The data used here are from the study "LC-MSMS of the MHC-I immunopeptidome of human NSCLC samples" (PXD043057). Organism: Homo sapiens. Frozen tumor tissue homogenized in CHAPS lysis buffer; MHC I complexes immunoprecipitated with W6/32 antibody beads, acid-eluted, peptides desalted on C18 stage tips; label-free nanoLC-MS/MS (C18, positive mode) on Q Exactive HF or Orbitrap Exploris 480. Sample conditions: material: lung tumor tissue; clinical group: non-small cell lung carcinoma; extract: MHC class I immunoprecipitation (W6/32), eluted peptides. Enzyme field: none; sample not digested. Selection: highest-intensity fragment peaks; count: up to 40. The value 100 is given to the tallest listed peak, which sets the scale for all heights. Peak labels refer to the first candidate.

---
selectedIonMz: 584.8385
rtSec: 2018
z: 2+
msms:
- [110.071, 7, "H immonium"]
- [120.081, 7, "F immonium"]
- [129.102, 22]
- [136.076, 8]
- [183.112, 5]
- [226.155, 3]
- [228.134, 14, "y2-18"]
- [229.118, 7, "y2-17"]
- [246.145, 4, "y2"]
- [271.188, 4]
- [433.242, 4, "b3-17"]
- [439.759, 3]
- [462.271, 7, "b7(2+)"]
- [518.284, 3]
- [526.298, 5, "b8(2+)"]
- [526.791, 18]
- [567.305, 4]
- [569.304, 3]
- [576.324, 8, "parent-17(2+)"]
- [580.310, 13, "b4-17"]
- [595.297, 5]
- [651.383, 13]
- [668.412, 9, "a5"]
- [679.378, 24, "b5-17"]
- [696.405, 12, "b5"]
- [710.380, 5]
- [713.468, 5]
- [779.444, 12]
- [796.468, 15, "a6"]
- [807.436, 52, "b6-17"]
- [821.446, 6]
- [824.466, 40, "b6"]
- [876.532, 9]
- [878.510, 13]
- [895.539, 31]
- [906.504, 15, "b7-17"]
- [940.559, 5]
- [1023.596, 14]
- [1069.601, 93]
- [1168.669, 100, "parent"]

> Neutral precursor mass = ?
Using (m/z − 1.00728) × 2, the mass is 1167.662 Da.

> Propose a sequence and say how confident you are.
RRHFVQVQV (0.99)

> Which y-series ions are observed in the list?
y2.

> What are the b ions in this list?
b5, b6, b7 and b8.

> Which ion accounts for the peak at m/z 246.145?
The signal at m/z 246.145 corresponds to y2, namely the last 2 residues (QV), charge 1+.

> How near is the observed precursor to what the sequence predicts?
The calculated m/z comes out at 584.8385, for an error of -0.1 ppm.